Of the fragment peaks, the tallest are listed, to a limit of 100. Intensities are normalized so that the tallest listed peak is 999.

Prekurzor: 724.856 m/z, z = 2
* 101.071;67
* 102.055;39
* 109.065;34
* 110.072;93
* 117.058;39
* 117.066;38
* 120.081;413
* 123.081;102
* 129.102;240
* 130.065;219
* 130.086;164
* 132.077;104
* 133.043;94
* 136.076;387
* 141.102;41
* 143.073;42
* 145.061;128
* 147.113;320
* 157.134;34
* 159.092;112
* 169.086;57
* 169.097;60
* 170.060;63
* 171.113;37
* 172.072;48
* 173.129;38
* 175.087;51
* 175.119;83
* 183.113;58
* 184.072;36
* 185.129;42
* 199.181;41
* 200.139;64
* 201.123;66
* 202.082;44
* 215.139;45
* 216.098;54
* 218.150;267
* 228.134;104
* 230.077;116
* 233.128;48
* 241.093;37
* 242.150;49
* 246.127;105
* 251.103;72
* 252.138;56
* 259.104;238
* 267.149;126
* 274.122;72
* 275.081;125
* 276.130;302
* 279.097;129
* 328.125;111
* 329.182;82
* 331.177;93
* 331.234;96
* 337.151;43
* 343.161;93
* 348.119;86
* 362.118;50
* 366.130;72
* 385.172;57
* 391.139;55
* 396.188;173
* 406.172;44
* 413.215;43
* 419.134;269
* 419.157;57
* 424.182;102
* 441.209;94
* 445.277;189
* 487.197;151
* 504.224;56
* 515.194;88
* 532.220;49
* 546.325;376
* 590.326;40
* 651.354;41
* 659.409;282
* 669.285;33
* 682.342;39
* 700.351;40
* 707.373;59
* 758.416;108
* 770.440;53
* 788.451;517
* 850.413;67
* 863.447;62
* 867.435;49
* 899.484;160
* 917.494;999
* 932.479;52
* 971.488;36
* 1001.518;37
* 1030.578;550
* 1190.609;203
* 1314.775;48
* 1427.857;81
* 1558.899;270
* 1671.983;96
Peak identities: 917.494 = y(8) | 1030.578 = y(9) | 788.451 = y(7) | 546.325 = y(5) | 147.113 = y(1) | 659.409 = y(6) | 419.134 = b(4) | 218.150 = y(2) | 129.102 = y(1)-H2O | 259.104 = b(3) | 1190.609 = y(10) | 445.277 = y(4) | 130.086 = y(1)-NH3 | 899.484 = y(8)-H2O | 145.061 = b(2) | 275.081 = internal NC[Carbamidomethyl] | 246.127 = internal C[Carbamidomethyl]L-CO | 228.134 = internal NL | 331.234 = y(3) | 133.043 = imm(C(cam)) | 515.194 = b(5)-NH3 | 329.182 = internal LTN | 274.122 = internal C[Carbamidomethyl]L | 201.123 = y(2)-NH3 | 200.139 = y(2)-H2O | 504.224 = a(5) | 391.139 = a(4) | 216.098 = internal TN | 770.440 = y(7)-H2O | 532.220 = b(5) | 172.072 = internal GN | 215.139 = internal LT | 185.129 = internal LA | 102.055 = imm(E) | 117.066 = a(2) | 241.093 = b(3)-H2O | 157.134 = internal LA-CO
Top candidate: SGNC[Carbamidomethyl]LEELTNLAK, probability 99%
Elemental formula: C59H101N17O23S
Calculated monoisotopic mass: 1447.6977 Da
Bond coverage: 11 of 12
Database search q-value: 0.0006

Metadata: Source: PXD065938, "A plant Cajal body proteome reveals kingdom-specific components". The sample was obtained from Nicotiana benthamiana. Recorded for this sample: material: leaf; extract: streptavidin-enriched biotinylated proteins; treatment: biotin labelling; method: Q Exactive HF, top7; pooled peak list. The protease here was trypsin. Processing: isotope clusters collapsed and converted to charge 1; other peaks left as measured.